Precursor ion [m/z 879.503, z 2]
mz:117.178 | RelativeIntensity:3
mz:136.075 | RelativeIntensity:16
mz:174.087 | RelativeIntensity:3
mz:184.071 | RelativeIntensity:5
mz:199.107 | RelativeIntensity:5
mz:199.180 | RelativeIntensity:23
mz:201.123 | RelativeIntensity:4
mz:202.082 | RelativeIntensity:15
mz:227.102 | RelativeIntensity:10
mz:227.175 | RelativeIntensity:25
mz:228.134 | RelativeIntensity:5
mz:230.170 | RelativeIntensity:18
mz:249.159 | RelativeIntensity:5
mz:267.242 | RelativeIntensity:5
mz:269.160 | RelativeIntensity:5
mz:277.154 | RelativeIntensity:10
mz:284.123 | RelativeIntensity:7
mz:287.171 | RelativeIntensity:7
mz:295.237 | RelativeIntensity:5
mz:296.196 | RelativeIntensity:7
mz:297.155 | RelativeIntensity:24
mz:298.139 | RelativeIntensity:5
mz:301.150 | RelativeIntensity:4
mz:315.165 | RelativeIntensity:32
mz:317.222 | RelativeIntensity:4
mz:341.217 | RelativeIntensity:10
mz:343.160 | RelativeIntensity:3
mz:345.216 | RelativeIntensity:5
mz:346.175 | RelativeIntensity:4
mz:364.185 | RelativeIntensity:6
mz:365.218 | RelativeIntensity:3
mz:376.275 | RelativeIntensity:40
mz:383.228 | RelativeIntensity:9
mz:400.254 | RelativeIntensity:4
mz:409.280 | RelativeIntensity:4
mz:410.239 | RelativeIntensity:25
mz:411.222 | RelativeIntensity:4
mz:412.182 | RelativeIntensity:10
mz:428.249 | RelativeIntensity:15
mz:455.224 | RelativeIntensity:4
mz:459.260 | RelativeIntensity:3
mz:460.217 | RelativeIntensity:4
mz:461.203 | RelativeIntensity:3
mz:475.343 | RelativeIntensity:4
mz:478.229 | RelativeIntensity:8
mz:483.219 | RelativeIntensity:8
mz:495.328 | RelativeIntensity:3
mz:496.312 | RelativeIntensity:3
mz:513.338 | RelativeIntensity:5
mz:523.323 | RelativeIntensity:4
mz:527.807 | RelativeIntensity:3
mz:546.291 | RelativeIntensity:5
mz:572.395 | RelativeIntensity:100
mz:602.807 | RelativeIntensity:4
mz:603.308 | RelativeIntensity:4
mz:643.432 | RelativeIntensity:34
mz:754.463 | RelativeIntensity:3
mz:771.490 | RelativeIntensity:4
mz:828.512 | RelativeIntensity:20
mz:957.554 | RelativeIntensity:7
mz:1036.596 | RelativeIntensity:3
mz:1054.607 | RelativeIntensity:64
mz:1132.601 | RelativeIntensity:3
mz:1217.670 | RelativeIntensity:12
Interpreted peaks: 376.28 [y1+ +K[TMT6plex]] | 475.34 [y2+ +V] | 572.40 [y3+ +P] | 643.43 [y4+ +A] | 771.49 [y5+ +Q] | 828.51 [y6+ +G] | 957.55 [y7+ +E] | 1054.61 [y8+ +P] | 527.81 [y8++] | 1217.67 [y9+ +Y] | 227.18 [b2+ +LI] | 341.22 [b3+ +N] | 428.25 [b4+ +S] | 754.46 [y5-NH3+] | 1036.60 [y8-H2O+] | 410.24 [b4-H2O+] | 411.22 [b4-NH3+] | 523.32 [b5-H2O+] | 199.18 [a2+] | 400.25 [a4+] | 174.09 [internal NS-CO] | 184.07 [internal NS-H2O] | 199.11 [internal PE-CO] | 201.12 [internal SL] | 202.08 [internal NS] | 227.10 [internal PE] | 228.13 [internal IN] | 249.16 [internal LY-CO] | 277.15 [internal LY] | 284.12 [internal PEG] | 297.16 [internal QAP] | 315.17 [internal INS] | 346.18 [internal SLY-H2O] | 364.19 [internal SLY] | 412.18 [internal PEGQ] | 478.23 [internal NSLY] | 483.22 [internal PEGQA] | 136.08 [imm(Y)] | 230.17 [cleaved tag]
Leading candidate: LINSLYPEGQAPVK[TMT6plex] - confident, 99%
Formula: C78[13C]4H133N18[15N]O23
Theoretical neutral mass: 1756.9926 Da
Share of listed intensity explained: 84%
Source protein: Transgelin-2 (Tagln2, Q9WVA4)
Neutral mass: 1756.991 Da
Order not shown by the fragments: none

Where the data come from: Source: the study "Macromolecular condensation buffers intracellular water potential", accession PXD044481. Sample source (organism): Mus musculus. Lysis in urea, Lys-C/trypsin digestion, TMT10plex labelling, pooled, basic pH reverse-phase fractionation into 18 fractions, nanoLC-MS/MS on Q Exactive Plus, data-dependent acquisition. Experimental condition: material: primary lung fibroblasts; tmt channels: control, hypoosmotic, hyperosmotic, low temperature, high temperature (duplicates) mixed in one run. Proteins were digested with trypsin. The technique used to fragment the peptides was HCD.